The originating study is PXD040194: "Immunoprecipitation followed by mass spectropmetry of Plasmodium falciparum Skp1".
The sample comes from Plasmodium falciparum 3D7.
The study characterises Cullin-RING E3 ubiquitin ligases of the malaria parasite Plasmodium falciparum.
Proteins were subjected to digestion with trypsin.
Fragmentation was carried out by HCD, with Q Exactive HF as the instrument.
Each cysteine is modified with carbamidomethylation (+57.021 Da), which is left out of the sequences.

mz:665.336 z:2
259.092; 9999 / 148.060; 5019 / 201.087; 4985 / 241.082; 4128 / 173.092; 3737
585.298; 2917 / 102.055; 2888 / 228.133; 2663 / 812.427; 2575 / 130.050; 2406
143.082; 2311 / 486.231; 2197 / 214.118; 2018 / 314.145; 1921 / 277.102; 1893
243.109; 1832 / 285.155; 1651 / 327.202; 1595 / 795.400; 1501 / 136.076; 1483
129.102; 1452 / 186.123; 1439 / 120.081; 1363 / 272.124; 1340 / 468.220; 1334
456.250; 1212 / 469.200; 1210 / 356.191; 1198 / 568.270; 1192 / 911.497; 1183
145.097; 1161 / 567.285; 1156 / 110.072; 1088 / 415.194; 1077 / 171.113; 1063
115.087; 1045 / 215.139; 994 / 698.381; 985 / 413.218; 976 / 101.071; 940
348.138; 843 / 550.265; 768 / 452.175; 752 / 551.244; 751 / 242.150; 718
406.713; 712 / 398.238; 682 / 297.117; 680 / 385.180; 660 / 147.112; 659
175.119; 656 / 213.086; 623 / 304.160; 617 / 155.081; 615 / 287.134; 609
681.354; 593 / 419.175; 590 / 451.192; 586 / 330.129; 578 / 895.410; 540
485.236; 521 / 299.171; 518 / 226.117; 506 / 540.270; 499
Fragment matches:
148.06 → y1
277.10 → y2
348.14 → y3
419.18 → y4
173.09 → b2
287.13 → b3
415.19 → b4
486.23 → b5
585.30 → b6
698.38 → b7
812.43 → b8
911.50 → b9
130.05 → y1-H2O
259.09 → y2-H2O
330.13 → y3-H2O
155.08 → b2-H2O
468.22 → b5-H2O
469.20 → b5-NH3
567.29 → b6-H2O
568.27 → b6-NH3
681.35 → b7-NH3
795.40 → b8-NH3
145.10 → a2
115.09 → internal AA-CO
143.08 → internal AA
171.11 → internal AV
186.12 → internal NV-CO
201.09 → internal AE
214.12 → internal NV
228.13 → internal IN
242.15 → internal VAA
243.11 → internal NQ
272.12 → internal AAE
285.16 → internal NVA
299.17 → internal QAV
314.15 → internal ANQ
327.20 → internal VIN
356.19 → internal NVAA
385.18 → internal ANQA
398.24 → internal AVIN
101.07 → immonium Q
102.06 → immonium E
Leading candidate: TANQAVINVAAEE (very high)
Molecular formula: C55H92N16O22
Calculated monoisotopic mass: 1328.6572 Da
Matched intensity: 78%
Backbone bonds with an ion: 11 of 12
From protein: Large ribosomal subunit protein uL4 (PF3D7_0507100, Q8I431)
Taxon: Plasmodium falciparum
Residues whose order the peaks leave open: T1-A2